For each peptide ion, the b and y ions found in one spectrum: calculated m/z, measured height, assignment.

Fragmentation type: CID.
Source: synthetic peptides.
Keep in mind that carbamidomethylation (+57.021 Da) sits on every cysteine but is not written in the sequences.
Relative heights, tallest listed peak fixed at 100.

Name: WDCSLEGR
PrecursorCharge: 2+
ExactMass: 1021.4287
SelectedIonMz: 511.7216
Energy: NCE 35
peak_mz: [175.119,232.140,281.153,302.114,361.169,361.183,462.144,474.267,549.176,561.299,662.260,721.330,791.303,836.357,848.324]
int: [2,34,1,25,30,30,20,16,3,40,7,100,10,26,1]
ion: ["y1","y2","y5++","b2","y6++","y3","b3","y4","b4","y5","b5","y6","b6","y7","b7"]

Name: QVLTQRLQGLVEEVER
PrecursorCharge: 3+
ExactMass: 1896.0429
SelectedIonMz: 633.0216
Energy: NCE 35
peak_mz: [228.134,304.162,331.161,341.218,380.695,403.230,420.259,437.237,442.266,465.748,484.288,512.799,529.777,532.273,569.341,570.325,586.320,618.875,661.315,664.370,683.396,726.426,728.399,747.917,760.384,778.923,797.452,835.465,839.510,861.973,873.468,884.999,930.489,967.568,1024.590,1058.548,1137.674,1171.632]
int: [6,5,1,2,7,8,2,2,2,2,2,2,4,14,7,3,3,11,43,27,2,1,24,4,31,48,2,100,2,2,3,1,18,1,1,4,1,1]
ion: ["b2","y2","y5++","b3","y6++","y3","b7++","y7++","b4","y8++","b8++","b9++","y9++","y4","b10++","b5","y10++","b11++","y5","y11++","b12++","b6","y12++","b13++","y6","y13++","b14++","y14++","b7","b15++","y7","y15++","y8","b8","b9","y9","b10","y10"]

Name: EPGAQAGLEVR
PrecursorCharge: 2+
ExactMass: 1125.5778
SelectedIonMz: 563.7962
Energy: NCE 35
peak_mz: [175.119,227.103,274.187,284.124,287.171,355.161,386.719,403.230,422.238,450.749,483.220,499.275,516.314,573.336,611.278,644.373,724.362,772.431,843.468,853.405,900.490,952.473,997.543]
int: [6,1,20,1,1,1,4,38,1,9,1,3,10,77,1,100,1,29,1,3,3,1,1]
ion: ["y1","b2","y2","b3","y5++","b4","y7++","y3","y8++","y9++","b5","y10++","y4","y5","b7","y6","b8","y7","y8","b9","y9","b10","y10"]

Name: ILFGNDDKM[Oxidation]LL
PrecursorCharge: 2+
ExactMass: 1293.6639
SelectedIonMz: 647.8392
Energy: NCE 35
peak_mz: [227.175,245.186,318.175,374.244,392.221,431.265,452.232,461.221,520.316,525.750,534.755,545.308,582.292,591.297,635.343,660.335,750.370,775.362,864.413,903.457,921.435,1050.492,1068.503,1163.577,1181.587]
int: [12,6,1,5,2,2,1,1,4,43,58,3,100,10,5,3,5,4,6,25,22,44,40,8,1]
ion: ["b2","y2","y5++","b3","y3","b4","b8++","y8++","y4","b9++","y9++","b5","b10++","y10++","y5","b6","y6","b7","y7","b8","y8","b9","y9","b10","y10"]

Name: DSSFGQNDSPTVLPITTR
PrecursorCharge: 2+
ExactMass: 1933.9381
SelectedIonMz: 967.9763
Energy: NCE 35
peak_mz: [276.167,290.098,377.214,437.167,490.298,494.188,499.306,542.822,587.351,600.335,622.247,657.357,700.435,721.386,736.290,749.897,799.504,823.431,851.317,866.947,900.551,910.463,938.349,997.604,1035.401,1084.636,1136.449,1199.663,1235.517,1313.706,1348.602,1441.765,1445.654,1498.786,1558.738,1645.854,1659.786,1760.834]
int: [1,1,5,1,1,1,1,1,100,1,2,1,77,1,2,3,4,7,5,7,1,1,9,27,1,13,1,10,28,16,40,1,1,3,5,1,1,1]
ion: ["y2","b3","y3","b4","y4","b5","y9++","y10++","y5","y11++","b6","y12++","y6","y13++","b7","y14++","y7","y15++","b8","y16++","y8","y17++","b9","y9","b10","y10","b11","y11","b12","y12","b13","y13","b14","y14","b15","y15","b16","b17"]

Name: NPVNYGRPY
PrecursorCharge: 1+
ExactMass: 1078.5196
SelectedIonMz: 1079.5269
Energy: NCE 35
peak_mz: [311.171,425.214,435.235,492.257,588.278,645.299,655.320,769.363,801.400,868.431,898.453,965.484]
int: [4,8,3,6,16,10,16,17,100,16,18,16]
ion: ["b3","b4","y3","y4","b5","b6","y5","y6","b7","y7","b8","y8"]

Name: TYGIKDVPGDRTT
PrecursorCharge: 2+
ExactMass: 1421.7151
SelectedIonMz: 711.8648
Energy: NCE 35
peak_mz: [221.113,265.118,322.140,373.196,377.214,389.211,435.224,466.248,492.241,494.757,549.263,551.299,563.319,579.809,601.812,646.315,652.336,661.341,678.346,745.384,777.414,860.411,874.467,931.488,988.506,1046.515,1101.590,1158.611,1202.616,1303.664,1321.675]
int: [1,10,22,1,14,1,8,1,1,14,6,3,4,29,11,100,9,17,21,56,40,64,1,1,47,10,2,9,1,1,1]
ion: ["y2","b2","b3","y7++","y3","b7++","b4","b9++","y4","y9++","y5","y10++","b5","y11++","b11++","y6","b12++","y12++","b6","y7","b7","y8","b8","b9","y9","b10","y10","y11","b11","b12","y12"]

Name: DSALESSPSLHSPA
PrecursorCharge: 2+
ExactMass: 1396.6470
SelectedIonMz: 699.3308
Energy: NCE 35
peak_mz: [203.066,274.103,274.140,354.687,387.187,398.203,411.199,506.241,516.230,524.283,562.765,562.783,598.301,603.262,606.281,611.315,641.817,654.807,690.294,708.367,787.347,795.400,874.379,882.432,987.463,1011.474,1124.522,1124.558,1195.595,1211.554,1282.627]
int: [1,18,18,1,20,1,12,3,38,5,21,21,17,23,5,7,4,21,39,73,1,62,3,100,9,69,18,18,2,17,1]
ion: ["b2","b3","y3","y7++","b4","y8++","y4","y10++","b5","y5","b11++","y11++","y12++","b6","b12++","y6","y13++","b13++","b7","y7","b8","y8","b9","y9","b10","y10","b11","y11","y12","b12","y13"]

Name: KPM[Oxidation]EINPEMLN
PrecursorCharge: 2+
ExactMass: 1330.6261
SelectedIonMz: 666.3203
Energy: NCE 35
peak_mz: [226.155,246.145,308.162,365.184,373.190,377.185,478.231,502.233,506.228,543.752,600.294,603.281,615.317,717.324,729.360,826.413,830.408,955.455,959.450,1086.496,1106.486,1199.580,1203.538]
int: [6,9,1,1,4,4,5,9,6,61,100,19,29,40,19,4,10,10,4,39,3,15,6]
ion: ["b2","y2","b5++","b6++","b3","y3","b8++","b4","y4","b9++","b10++","y5","b5","y6","b6","b7","y7","b8","y8","b9","y9","b10","y10"]

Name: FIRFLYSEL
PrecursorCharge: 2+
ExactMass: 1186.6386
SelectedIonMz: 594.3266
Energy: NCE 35
peak_mz: [261.145,261.160,339.210,348.177,417.261,511.240,520.792,528.779,564.329,624.324,677.413,771.392,840.477,927.493,927.509,1040.578,1056.551]
int: [6,6,1,8,9,13,5,100,10,1,15,6,15,14,14,3,14]
ion: ["y2","b2","b5++","y3","b3","y4","y8++","b8++","b4","y5","b5","y6","b6","y7","b7","y8","b8"]

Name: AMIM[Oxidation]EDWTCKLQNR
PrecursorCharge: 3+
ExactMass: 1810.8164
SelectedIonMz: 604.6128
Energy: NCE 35
peak_mz: [175.119,203.085,209.114,289.162,316.169,329.703,409.719,417.220,460.243,463.204,530.305,553.282,592.247,610.796,641.767,658.399,675.317,698.309,707.274,748.835,762.338,805.377,818.430,819.360,870.897,893.353,919.478,994.401,1105.557,1154.432,1220.584,1282.526,1349.627,1395.611]
int: [2,6,1,1,3,1,2,3,4,3,3,7,3,2,1,1,29,1,3,74,1,100,1,1,3,1,1,1,1,1,1,1,1,1]
ion: ["y1","b2","y3++","y2","b3","y5++","y6++","y3","y7++","b4","y4","y8++","b5","y9++","b10++","y5","y10++","b11++","b6","y11++","b12++","y12++","y6","b13++","y13++","b7","y7","b8","y8","b9","y9","b10","y10","b11"]